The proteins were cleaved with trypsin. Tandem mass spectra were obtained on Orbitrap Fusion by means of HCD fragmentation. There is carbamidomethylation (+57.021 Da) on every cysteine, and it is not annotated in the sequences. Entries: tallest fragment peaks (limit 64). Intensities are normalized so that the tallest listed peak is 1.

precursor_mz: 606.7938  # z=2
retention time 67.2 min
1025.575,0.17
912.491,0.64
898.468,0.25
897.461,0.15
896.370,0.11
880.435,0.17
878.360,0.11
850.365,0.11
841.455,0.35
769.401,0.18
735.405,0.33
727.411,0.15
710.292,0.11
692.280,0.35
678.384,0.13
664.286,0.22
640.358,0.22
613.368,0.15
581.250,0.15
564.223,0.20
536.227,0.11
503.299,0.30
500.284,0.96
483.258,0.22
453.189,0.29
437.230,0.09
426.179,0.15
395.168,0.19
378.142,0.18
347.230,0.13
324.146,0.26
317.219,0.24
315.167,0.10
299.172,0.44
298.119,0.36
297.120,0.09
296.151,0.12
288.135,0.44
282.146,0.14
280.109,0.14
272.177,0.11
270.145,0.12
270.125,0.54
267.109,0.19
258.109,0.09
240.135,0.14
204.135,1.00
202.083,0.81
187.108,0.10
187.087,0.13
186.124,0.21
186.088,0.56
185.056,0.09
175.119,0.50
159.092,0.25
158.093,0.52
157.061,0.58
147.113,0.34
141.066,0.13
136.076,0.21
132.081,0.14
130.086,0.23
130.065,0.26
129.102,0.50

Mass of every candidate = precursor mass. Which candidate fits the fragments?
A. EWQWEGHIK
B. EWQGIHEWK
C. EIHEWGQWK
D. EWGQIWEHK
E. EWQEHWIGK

E. Matching the b and y ions to the spectrum gives 3 for A, 3 for B, 1 for C, 2 for D and 9 for E.

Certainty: 99%
Interpreted peaks:
204.135: y2
129.102: y1-H2O
288.135: a2
298.119: b2-H2O
692.280: b5-H2O
147.113: y1
503.299: y4
453.189: internal EHW
159.092: imm W
317.219: y3
130.086: y1-NH3
640.358: y5
186.124: y2-H2O
395.168: internal QEH
769.401: y6
880.435: y7-NH3
581.250: internal WQEH
426.179: b3-H2O
897.461: y7
878.360: b6-H2O
710.292: b5
896.370: b6
187.108: y2-NH3
437.230: internal HWI
Probably co-isolated: NALANNIPIDR [z=2] - y1 175.119, b2 186.088, b3 299.172, y4 500.284, y5 613.368, y6 727.411, y7 841.455, y8 912.491, y9 1025.575